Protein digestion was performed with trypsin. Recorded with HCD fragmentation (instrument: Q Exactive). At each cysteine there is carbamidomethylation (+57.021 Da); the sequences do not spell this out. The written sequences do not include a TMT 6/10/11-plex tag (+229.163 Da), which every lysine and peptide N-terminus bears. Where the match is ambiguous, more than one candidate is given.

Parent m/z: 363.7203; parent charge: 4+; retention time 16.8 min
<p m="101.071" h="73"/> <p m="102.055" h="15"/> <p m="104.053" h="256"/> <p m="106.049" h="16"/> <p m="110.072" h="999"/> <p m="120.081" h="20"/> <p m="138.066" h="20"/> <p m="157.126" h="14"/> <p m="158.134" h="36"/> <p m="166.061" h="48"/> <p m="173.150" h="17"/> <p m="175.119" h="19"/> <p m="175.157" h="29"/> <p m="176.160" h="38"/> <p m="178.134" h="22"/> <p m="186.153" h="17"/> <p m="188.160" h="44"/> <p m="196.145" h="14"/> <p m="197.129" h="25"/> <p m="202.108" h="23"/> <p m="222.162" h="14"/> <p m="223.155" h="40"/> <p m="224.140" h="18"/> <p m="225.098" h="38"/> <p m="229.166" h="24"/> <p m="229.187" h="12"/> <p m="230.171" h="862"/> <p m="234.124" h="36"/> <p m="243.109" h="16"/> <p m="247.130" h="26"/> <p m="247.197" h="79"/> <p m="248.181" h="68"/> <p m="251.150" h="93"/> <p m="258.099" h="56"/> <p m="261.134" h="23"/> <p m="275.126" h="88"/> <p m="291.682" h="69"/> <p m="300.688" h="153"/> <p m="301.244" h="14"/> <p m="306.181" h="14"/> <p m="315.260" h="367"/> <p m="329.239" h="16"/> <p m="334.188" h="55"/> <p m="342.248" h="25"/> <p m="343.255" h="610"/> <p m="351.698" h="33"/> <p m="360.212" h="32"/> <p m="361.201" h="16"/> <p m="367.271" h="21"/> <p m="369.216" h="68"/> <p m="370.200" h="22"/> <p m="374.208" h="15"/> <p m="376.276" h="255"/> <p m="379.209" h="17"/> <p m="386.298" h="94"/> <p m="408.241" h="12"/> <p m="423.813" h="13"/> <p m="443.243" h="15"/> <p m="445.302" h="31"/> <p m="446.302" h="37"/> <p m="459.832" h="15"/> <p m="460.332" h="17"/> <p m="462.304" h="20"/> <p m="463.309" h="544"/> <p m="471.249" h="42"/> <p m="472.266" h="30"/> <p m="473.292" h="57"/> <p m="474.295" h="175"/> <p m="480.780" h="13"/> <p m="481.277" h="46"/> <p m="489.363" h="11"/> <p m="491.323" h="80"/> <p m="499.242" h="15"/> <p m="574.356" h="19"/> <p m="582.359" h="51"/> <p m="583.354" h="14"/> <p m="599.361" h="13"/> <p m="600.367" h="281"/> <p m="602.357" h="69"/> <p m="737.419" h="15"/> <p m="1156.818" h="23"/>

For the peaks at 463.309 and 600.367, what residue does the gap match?
A difference of 137.058 is observed; it matches histidine (H), residue mass 137.059.

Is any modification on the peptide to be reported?
No.

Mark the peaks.
376.276 [y1 +K]; 463.309 [y2 +S]; 600.367 [y3 +H]; 300.688 [y3^2]; 369.216 [y4^2 +H]; 343.255 [b1 +I]; 474.295 [b2 +M]; 602.357 [b3 +Q]; 445.302 [y2-H2O]; 223.155 [y2-H2O^2]; 582.359 [y3-H2O]; 291.682 [y3-H2O^2]; 360.212 [y4-H2O^2]; 480.780 [y6-H2O^2]; 481.277 [y6-NH3^2]; 315.260 [a1]; 446.302 [a2]; 574.356 [a3]; 225.098 [int(HS)]; 247.130 [int(HH-CO)]; 251.150 [int(LH)]; 275.126 [int(HH)]; 379.209 [int(QLH)]; 101.071 [immonium Q]; 104.053 [immonium M]; 110.072 [immonium H]; 230.171 [whole tag]

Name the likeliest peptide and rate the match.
{"IMQLHHSK": 0.99}

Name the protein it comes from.
Superoxide dismutase [Mn], mitochondrial (SOD2, P04179), residues 46 to 53.